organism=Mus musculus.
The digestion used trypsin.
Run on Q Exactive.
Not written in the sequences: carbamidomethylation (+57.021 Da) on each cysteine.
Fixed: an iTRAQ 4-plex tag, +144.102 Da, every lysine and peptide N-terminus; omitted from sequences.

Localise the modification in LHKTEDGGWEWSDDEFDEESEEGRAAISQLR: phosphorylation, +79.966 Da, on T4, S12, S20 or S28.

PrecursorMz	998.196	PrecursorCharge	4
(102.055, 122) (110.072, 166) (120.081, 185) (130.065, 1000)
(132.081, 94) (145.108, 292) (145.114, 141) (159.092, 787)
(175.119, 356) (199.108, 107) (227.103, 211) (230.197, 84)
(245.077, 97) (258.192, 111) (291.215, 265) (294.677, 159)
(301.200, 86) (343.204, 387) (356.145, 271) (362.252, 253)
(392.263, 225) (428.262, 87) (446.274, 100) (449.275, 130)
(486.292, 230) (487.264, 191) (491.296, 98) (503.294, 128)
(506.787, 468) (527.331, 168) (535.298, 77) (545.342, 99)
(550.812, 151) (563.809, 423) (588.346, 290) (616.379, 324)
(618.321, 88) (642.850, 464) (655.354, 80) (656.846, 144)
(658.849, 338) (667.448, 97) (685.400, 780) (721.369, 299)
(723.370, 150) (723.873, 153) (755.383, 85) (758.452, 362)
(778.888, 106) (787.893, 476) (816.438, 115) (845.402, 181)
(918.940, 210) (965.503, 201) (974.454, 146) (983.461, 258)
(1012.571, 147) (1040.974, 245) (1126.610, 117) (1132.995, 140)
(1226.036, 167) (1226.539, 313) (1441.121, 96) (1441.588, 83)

Evidence: b(6)(2+) at 506.787, b(8)(2+) at 563.809 and b(10)(2+) at 721.369. Fits S12. Does not fit T4. Looking at y(12)(2+) at 658.849, y(14)(2+) at 787.893 and y(17)(2+) at 983.461, the match is with S12, not with S20. Agreement with y(12)(2+) at 658.849, y(7) at 758.452 and y(14)(2+) at 787.893 is found for S12 but not for S28. Assigned site S12: LHKTEDGGWEWS(+79.97)DDEFDEESEEGRAAISQLR.

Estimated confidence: 99%
Peaks accounted for: y(1) (175.119); y(4) (503.294); y(5) (616.379); y(7) (758.452); y(9)(2+) (486.292); y(10)(2+) (550.812); y(12)(2+) (658.849); y(13)(2+) (723.370); y(14)(2+) (787.893); y(15)(2+) (845.402); y(16)(2+) (918.940); y(17)(2+) (983.461); y(18)(2+) (1040.974); b(1) (258.192); b(3) (667.448); b(5)(2+) (449.275); b(6) (1012.571); b(6)(2+) (506.787); b(7)(2+) (535.298); b(8) (1126.610); b(8)(2+) (563.809); b(9)(2+) (656.846); b(10)(2+) (721.369); y(14)-H2O(2+) (778.888); y(17)-H2O(2+) (974.454); y(20)-H3PO4(2+) (1132.995); y(21)-H3PO4(2+) (1226.036); a(1) (230.197); internal ED (245.077); internal KTED (618.321); E immonium (102.055); H immonium (110.072); F immonium (120.081); W immonium (159.092); whole tag (145.108); y(13)(2+)+i (723.873); y(21)-H3PO4(2+)+i (1226.539)